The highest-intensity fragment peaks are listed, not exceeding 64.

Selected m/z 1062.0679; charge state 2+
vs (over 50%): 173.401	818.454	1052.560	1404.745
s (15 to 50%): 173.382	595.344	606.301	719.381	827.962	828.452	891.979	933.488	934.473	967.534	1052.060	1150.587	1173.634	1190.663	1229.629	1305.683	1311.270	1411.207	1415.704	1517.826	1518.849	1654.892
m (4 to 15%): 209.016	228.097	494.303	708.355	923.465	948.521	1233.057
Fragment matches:
y12 1404.75
b7 818.45
b5 606.30
y13 1517.83
y10 1190.66
y11 1305.68
b8 933.49
b6 719.38
y14 1654.89
b11 1229.63
b12 1415.70
y14^2 827.96
y15^2 891.98
y5 595.34
y10-17 1173.63
b12^2 708.36
y4 494.30
y16^2 948.52
b2 228.10
b16-18^2 923.47
Candidate: (fo)-QALQHLVDQPAWITSFLK
Confidence in the match: 80%
Alternative assignments: something else (20%)
Precursor neutral mass: 2122.121 Da

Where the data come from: Biological source: Ferrimicrobium acidiphilum DSM 19497. Sample conditions: run type: fraction series; strain: DSM 19497; material: cells; fraction: basic reverse phase fraction 05. Proteins were subjected to digestion with trypsin. Setup: Orbitrap Fusion, HCD.